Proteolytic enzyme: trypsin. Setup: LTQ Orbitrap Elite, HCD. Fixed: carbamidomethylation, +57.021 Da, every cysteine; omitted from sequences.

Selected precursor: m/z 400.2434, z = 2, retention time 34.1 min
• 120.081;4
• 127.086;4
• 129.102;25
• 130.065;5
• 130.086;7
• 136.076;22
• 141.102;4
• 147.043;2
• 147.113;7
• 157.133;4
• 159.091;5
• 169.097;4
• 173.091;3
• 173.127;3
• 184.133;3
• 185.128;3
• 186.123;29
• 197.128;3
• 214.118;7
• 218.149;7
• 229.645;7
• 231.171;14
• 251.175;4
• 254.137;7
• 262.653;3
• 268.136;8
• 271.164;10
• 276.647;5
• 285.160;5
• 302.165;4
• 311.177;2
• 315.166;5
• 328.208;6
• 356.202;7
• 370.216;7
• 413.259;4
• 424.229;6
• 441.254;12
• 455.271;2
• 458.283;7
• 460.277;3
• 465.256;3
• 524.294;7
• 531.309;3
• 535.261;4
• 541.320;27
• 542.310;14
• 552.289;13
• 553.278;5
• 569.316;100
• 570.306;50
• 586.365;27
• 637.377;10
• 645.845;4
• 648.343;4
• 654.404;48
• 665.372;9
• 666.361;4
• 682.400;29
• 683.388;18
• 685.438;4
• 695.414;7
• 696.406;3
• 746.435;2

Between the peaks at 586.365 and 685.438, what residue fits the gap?
The gap comes to 99.073. The residue that fits is valine (V), residue mass 99.068.

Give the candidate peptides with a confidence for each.
1. NVRAQLV (99%)

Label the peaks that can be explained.
mz,ion
186.123,a2
214.118,b2
231.171,y2
276.647,b5-NH3++
285.160,b5++
356.202,internal RAQ
370.216,b3
413.259,a4
424.229,b4-NH3
441.254,b4
455.271,internal VRAQ
541.320,a5
552.289,b5-NH3
569.316,b5
586.365,y5
654.404,a6
665.372,b6-NH3
682.400,b6
685.438,y6

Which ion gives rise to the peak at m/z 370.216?
The peak at m/z 370.216 is assigned to b3, which represents the first 3 residues (NVR), charge 1+.

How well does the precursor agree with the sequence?
The calculated value is m/z 400.2429, and the resulting error is +1.3 ppm.